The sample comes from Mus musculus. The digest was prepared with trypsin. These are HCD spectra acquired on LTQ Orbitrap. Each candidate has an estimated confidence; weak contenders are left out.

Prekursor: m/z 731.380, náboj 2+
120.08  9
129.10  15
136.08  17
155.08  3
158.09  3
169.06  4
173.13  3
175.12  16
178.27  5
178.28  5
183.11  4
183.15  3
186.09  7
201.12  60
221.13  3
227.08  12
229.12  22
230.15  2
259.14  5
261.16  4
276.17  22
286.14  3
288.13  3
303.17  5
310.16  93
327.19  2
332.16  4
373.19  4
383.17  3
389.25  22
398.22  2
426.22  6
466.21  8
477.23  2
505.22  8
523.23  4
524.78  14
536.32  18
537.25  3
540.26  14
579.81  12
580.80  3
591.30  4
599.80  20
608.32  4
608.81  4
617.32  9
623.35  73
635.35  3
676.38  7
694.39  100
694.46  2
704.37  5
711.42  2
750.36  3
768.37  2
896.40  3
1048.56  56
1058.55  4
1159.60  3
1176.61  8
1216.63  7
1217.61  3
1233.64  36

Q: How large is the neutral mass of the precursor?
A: The expression (m/z − 1.00728) × 2 evaluates to 1460.745 Da.

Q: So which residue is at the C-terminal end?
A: Arginine, R.

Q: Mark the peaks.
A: 175.12 (y_1); 276.17 (y_2); 389.25 (y_3); 536.32 (y_4); 623.35 (y_5); 694.39 (y_6); 1048.56 (y_7); 524.78 (y_7++); 1176.61 (y_8); 1233.64 (y_9); 617.32 (y_9++); 229.12 (b_2); 286.14 (b_3); 768.37 (b_5); 158.09 (y_1-NH3); 259.14 (y_2-NH3); 676.38 (y_6-H2O); 1159.60 (y_8-NH3); 579.81 (y_8-H2O++); 608.32 (y_9-H2O++); 608.81 (y_9-NH3++); 750.36 (b_5-H2O); 201.12 (a_2); 186.09 (GQ internal); 398.22 (K[Biotin]A-CO internal); 426.22 (K[Biotin]A internal); 540.26 (GQK[Biotin] internal); 120.08 (Imm-F)

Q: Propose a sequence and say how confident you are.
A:
1) DLGQK[Biotin]ASFLTR	90%

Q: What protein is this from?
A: Nucleolar complex protein 3 homolog (Noc3l, Q8VI84), residues 102 to 112.

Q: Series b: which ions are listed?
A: b2, b3 and b5.